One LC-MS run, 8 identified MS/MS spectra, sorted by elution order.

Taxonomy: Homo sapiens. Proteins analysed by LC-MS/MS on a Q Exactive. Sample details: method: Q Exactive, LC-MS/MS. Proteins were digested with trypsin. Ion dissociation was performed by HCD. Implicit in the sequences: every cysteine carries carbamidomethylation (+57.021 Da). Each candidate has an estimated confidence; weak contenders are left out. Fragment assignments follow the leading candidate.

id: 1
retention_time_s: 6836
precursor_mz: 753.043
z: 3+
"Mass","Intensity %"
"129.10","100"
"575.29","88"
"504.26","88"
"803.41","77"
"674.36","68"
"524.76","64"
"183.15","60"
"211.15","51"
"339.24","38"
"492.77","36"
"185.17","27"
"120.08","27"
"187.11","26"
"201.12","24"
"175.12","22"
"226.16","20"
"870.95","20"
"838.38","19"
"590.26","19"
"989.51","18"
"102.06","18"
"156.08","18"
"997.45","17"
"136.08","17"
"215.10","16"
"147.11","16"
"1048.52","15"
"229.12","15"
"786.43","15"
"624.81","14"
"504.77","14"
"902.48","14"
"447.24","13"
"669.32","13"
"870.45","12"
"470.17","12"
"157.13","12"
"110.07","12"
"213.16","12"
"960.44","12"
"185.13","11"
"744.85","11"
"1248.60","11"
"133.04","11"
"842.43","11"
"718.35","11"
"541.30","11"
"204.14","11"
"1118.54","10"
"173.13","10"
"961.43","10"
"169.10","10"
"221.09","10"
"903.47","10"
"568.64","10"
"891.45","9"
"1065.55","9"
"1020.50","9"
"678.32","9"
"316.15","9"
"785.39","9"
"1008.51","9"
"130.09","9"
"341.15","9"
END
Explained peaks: {"imm(E)": 102.06, "imm(C(cam))": 133.04, "int(SV-H2O)": 169.10, "int(LS-CO)": 173.13, "y1": 175.12, "a2": 183.15, "int(SV)": 187.11, "int(LS)": 201.12, "b2": 211.15, "int(KP)": 226.16, "int(DL)": 229.12, "int(DLS)": 316.15, "b3": 339.24, "y5": 447.24, "int(PPCD)": 470.17, "y6": 504.26, "y7": 575.29, "b12-H2O²⁺": 669.32, "y8": 674.36, "b12²⁺": 678.32, "y9": 803.41, "y10": 902.48, "y11": 989.51, "y12": 1118.54}
Possible peptides:
1) PLKPPCDLSMQ[Deamidated]SVEVAGSGGAR, 0.99
Calculated mass: 2256.0879 Da
Taxon: Homo sapiens
Precursor neutral mass: 2256.107 Da
Residues whose order the peaks leave open: P1-L2, P4-M10, S18-A21

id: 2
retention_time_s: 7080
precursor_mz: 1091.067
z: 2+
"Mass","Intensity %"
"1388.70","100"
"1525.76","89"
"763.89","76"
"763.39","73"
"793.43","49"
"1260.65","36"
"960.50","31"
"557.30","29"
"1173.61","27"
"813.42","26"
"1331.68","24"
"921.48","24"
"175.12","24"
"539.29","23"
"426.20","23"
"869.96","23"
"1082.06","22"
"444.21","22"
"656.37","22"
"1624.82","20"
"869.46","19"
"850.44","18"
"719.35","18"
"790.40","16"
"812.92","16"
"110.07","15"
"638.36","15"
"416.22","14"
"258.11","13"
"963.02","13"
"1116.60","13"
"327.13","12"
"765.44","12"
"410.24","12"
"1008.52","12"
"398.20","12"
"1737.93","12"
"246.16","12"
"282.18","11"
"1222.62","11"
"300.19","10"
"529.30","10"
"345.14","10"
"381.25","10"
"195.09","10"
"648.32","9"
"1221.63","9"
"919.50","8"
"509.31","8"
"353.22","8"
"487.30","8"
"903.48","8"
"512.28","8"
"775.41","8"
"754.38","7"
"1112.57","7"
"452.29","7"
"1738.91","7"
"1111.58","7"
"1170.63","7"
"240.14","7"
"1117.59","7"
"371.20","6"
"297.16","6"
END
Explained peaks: {"imm(H)": 110.07, "y1": 175.12, "int(HG)": 195.09, "y2": 246.16, "b3": 258.11, "int(SVL-H2O)": 282.18, "int(SVL)": 300.19, "b4-H2O": 327.13, "b4": 345.14, "a5": 416.22, "b5-H2O": 426.20, "b5": 444.21, "a6": 529.30, "b6-H2O": 539.29, "b6": 557.30, "b7-H2O": 638.36, "y5": 648.32, "b7": 656.37, "y6": 719.35, "y16-H2O²⁺": 754.38, "y16²⁺": 763.39, "y16²⁺ isotope": 763.89, "b8-H2O": 775.41, "y7": 790.40, "b8": 793.43, "y17²⁺": 812.92, "y17²⁺ isotope": 813.42, "b9": 850.44, "y18²⁺": 869.46, "y18²⁺ isotope": 869.96, "y8": 903.48, "b10": 921.48, "y9": 960.50, "b11": 1008.52, "precursor-H2O²⁺": 1082.06, "y11": 1116.60, "y12": 1173.61, "b14": 1221.63, "b14 isotope": 1222.62, "y13": 1260.65, "y14": 1331.68, "y15": 1388.70, "y16": 1525.76, "y17": 1624.82, "y18": 1737.93}
Possible peptides:
1) AGESVLVHGASGGVGLAACQ[Deamidated]IAR, 0.99
Calculated mass: 2180.1008 Da
Taxon: Homo sapiens
Precursor neutral mass: 2180.119 Da
Residues whose order the peaks leave open: A1-E3, G13-V14, C19-I21

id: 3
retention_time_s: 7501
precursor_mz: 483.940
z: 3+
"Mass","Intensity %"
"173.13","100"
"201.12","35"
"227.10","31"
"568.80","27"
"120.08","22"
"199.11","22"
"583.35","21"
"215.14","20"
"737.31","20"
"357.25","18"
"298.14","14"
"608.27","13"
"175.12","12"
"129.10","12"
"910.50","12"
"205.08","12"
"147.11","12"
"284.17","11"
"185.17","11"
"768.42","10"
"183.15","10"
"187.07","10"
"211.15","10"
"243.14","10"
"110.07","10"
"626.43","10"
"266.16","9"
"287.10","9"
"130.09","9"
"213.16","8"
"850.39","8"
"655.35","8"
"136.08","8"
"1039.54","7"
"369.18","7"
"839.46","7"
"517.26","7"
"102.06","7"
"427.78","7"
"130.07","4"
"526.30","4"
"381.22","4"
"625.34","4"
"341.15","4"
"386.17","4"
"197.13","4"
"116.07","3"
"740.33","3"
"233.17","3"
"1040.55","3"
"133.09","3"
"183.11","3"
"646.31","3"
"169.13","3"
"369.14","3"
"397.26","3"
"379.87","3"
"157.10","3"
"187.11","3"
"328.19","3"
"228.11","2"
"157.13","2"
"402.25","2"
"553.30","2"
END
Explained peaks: {"imm(E)": 102.06, "imm(H)": 110.07, "y1-H2O": 129.10, "y1-NH3": 130.09, "y1": 147.11, "a2": 173.13, "b2-H2O": 183.11, "b2": 201.12, "y2-H2O": 266.16, "y2": 284.17, "int(PQ[Deamidated]A)": 298.14, "int(PQ[Deamidated]AA)": 369.18, "y3": 397.26, "y4": 526.30, "y10²⁺": 568.80, "y11²⁺": 625.34, "y5": 655.35, "y6": 768.42, "y7": 839.46, "y8": 910.50, "y9": 1039.54}
Possible peptides:
1) SILPQ[Deamidated]AALEEIHK, 0.99
Calculated mass: 1448.7875 Da
Taxon: Homo sapiens
Precursor neutral mass: 1448.798 Da
Residues whose order the peaks leave open: S1-I2

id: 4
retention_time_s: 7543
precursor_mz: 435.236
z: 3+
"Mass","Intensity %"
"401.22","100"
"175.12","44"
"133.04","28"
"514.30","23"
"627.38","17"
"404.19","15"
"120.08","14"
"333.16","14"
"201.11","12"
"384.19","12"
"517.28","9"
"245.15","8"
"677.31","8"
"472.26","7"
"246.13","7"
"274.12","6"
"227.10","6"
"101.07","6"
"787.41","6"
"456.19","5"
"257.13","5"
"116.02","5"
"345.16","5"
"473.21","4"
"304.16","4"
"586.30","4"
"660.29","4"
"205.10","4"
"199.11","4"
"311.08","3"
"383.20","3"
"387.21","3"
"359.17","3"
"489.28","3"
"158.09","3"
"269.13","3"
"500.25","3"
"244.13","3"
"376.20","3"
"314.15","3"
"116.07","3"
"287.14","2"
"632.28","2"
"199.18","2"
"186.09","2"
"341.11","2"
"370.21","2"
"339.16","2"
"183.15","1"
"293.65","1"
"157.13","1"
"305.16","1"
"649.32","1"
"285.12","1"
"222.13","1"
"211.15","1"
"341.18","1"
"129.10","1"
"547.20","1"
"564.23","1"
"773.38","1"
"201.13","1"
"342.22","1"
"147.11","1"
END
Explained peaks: {"imm(Q)": 101.07, "imm(F)": 120.08, "imm(C(cam))": 133.04, "y1-NH3": 158.09, "y1": 175.12, "int(LP-CO)": 183.15, "int(GQ)": 186.09, "int(PE-CO)": 199.11, "y3²⁺": 201.11, "b2": 205.10, "int(LP)": 211.15, "int(PE)": 227.10, "int(IC-CO)": 246.13, "int(GQA)": 257.13, "int(IC)": 274.12, "y2-NH3": 287.14, "y2": 304.16, "a3": 305.16, "b3": 333.16, "int(AIC)": 345.16, "int(GQAI)": 370.21, "a4": 376.20, "y3-H2O": 383.20, "y3-NH3": 384.19, "int(ICL)": 387.21, "y3": 401.22, "b4": 404.19, "a5": 489.28, "b5-NH3": 500.25, "y4": 514.30, "b5": 517.28, "y5": 627.38, "a6": 649.32, "b6-NH3": 660.29, "b6": 677.31, "y6": 787.41}
Possible peptides:
1) FGQAICLLPER, 0.99
Calculated mass: 1302.6754 Da
Taxon: Homo sapiens
Precursor neutral mass: 1302.686 Da
Residues whose order the peaks leave open: F1-G2

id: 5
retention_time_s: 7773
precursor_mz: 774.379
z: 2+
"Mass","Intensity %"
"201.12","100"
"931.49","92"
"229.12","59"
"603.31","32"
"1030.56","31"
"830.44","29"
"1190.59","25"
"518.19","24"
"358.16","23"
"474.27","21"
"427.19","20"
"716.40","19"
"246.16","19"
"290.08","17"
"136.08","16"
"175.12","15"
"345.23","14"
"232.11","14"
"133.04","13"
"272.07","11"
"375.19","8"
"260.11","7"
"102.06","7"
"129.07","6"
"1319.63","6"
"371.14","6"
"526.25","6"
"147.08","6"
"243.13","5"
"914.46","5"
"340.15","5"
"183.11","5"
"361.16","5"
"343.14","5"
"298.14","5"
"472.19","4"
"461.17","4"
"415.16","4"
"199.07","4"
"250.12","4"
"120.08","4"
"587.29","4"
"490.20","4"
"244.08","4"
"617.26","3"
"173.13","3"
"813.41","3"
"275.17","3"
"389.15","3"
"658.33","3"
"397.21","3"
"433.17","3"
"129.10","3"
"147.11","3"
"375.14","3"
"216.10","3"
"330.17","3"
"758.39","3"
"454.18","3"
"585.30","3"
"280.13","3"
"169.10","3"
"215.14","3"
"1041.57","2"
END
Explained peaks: {"imm(E)": 102.06, "imm(C(cam))": 133.04, "y1": 175.12, "a2": 201.12, "int(LE-CO)": 215.14, "int(TN)": 216.10, "b2": 229.12, "int(CV-CO)": 232.11, "int(LE)": 243.13, "y2": 246.16, "int(CV)": 260.11, "int(EC-H2O)": 272.07, "int(EC)": 290.08, "a3": 330.17, "b3-H2O": 340.15, "int(CVT-H2O)": 343.14, "y3": 345.23, "b3": 358.16, "int(CVT)": 361.16, "int(ECV-H2O)": 371.14, "int(ECV)": 389.15, "y4": 474.27, "a4": 490.20, "b4": 518.19, "y5-H2O": 585.30, "y5": 603.31, "b5": 617.26, "y6": 716.40, "y7-NH3": 813.41, "y7": 830.44, "y8-NH3": 914.46, "y8": 931.49, "y9": 1030.56, "y10": 1190.59, "y11": 1319.63}
Possible peptides:
1) DLECVTNLQ[Deamidated]EVAR, 0.99
Calculated mass: 1546.7297 Da
Taxon: Homo sapiens
Precursor neutral mass: 1546.743 Da
Residues whose order the peaks leave open: D1-L2

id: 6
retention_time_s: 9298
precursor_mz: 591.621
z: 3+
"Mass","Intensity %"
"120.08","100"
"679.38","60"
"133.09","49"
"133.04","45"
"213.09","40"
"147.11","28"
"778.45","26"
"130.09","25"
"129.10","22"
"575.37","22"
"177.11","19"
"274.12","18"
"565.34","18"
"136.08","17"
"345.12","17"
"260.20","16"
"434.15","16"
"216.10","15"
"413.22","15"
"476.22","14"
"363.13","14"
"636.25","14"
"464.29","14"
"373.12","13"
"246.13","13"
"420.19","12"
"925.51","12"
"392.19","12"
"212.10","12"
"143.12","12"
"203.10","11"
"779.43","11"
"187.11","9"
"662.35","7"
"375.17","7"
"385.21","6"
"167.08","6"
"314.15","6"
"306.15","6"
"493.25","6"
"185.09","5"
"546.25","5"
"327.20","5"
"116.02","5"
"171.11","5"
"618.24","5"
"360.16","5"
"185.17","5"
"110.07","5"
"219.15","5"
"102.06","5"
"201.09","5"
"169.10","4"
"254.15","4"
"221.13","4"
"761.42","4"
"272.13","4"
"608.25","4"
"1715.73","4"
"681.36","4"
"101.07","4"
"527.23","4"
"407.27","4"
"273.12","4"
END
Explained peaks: {"imm(F)": 120.08, "y1-H2O": 129.10, "y1-NH3": 130.09, "imm(C(cam))": 133.04, "y1": 147.11, "b2-H2O": 185.09, "b2": 203.10, "int(PN[Deamidated])": 213.09, "int(NT)": 216.10, "int(CL-CO)": 246.13, "y2": 260.20, "int(CL)": 274.12, "int(TGF)": 306.15, "b3-H2O": 345.12, "int(PN[Deamidated]F)": 360.16, "b3": 363.13, "int(CPN[Deamidated])": 373.12, "int(TCL)": 375.17, "y3": 407.27, "int(NTGF)": 420.19, "int(CLC)": 434.15, "y4": 464.29, "b4": 476.22, "y5": 565.34, "b5-H2O": 618.24, "b5": 636.25, "y6-NH3": 662.35, "y6": 679.38, "y7-NH3": 761.42, "y7": 778.45, "y8": 925.51}
Possible peptides:
1) TTCLCPN[Deamidated]FVNTGFIK, 0.99
Calculated mass: 1771.8273 Da
Taxon: Homo sapiens
Precursor neutral mass: 1771.841 Da
Residues whose order the peaks leave open: P6-N7

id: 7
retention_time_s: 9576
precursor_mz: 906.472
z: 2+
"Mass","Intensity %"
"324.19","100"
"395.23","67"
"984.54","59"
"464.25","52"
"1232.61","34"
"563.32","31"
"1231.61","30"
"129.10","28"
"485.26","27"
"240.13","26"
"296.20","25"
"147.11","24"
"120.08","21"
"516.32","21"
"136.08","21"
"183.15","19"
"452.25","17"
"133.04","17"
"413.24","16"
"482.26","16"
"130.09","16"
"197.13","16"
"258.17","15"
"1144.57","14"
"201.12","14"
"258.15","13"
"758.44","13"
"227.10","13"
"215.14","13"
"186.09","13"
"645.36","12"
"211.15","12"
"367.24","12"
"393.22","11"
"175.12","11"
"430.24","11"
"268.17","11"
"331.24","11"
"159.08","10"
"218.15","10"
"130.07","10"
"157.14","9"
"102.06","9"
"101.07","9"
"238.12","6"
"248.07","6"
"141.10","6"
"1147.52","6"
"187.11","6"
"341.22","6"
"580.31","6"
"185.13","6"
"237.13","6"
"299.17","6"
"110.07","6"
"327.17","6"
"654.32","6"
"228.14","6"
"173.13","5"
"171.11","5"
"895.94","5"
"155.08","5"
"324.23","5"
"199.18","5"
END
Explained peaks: {"imm(Q)": 101.07, "imm(E)": 102.06, "y1-H2O": 129.10, "y1-NH3": 130.09, "imm(C(cam))": 133.04, "y1": 147.11, "int(IA-CO)": 157.14, "int(AS)": 159.08, "int(VA)": 171.11, "int(IA)": 185.13, "int(GQ)": 186.09, "int(SV)": 187.11, "a2": 197.13, "y2-NH3": 201.12, "y2": 218.15, "int(PE)": 227.10, "int(VAS-H2O)": 240.13, "int(SC)": 248.07, "int(VAS)": 258.15, "a3": 296.20, "int(GQI)": 299.17, "b3": 324.19, "y3": 331.24, "a4": 367.24, "b4": 395.23, "b5-H2O": 464.25, "b5": 482.26, "y5": 516.32, "b6-H2O": 563.32, "y6": 645.36, "int(PELEGQ)": 654.32, "y7": 758.44, "y9": 984.54, "y10": 1144.57, "y11": 1231.61, "y11 isotope": 1232.61}
Possible peptides:
1) [Gln->pyro-Glu]-QLVASVSCPELEGQIAK, 0.99
Calculated mass: 1810.9135 Da
Taxon: Homo sapiens
Precursor neutral mass: 1810.929 Da
Residues whose order the peaks leave open: Q1-V3, P9-E10, G13-Q14

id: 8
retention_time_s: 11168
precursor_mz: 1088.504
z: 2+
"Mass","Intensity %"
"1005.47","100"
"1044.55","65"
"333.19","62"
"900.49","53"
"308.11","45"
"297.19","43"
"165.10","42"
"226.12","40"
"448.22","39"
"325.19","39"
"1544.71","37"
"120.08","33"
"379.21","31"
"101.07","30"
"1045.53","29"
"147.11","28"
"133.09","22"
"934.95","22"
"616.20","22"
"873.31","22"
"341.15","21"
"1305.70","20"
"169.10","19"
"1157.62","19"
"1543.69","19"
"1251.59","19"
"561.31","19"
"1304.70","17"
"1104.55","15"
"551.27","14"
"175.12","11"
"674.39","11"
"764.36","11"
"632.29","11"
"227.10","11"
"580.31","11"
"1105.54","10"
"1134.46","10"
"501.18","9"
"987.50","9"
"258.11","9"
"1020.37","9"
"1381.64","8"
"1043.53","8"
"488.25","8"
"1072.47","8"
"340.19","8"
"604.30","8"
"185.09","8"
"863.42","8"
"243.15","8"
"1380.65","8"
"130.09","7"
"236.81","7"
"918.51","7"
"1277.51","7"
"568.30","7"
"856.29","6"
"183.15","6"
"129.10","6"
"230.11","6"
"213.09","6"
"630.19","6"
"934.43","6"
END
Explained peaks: {"imm(Q)": 101.07, "imm(F)": 120.08, "y1-H2O": 129.10, "y1-NH3": 130.09, "y1": 147.11, "a2": 185.09, "b2": 213.09, "y2": 333.19, "int(PEL)": 340.19, "b3": 341.15, "y3": 448.22, "y4": 561.31, "int(PELIN[Deamidated])": 568.30, "y5": 674.39, "y7": 900.49, "y8": 987.50, "y9": 1044.55, "y10": 1157.62, "y11": 1304.70, "y11 isotope": 1305.70}
Possible peptides:
1) DPQNCQEFLGSPELIN[Deamidated]WK, 0.90
Calculated mass: 2174.9943 Da
Taxon: Homo sapiens
Precursor neutral mass: 2174.993 Da
Residues whose order the peaks leave open: D1-P2, N4-E7, P12-E13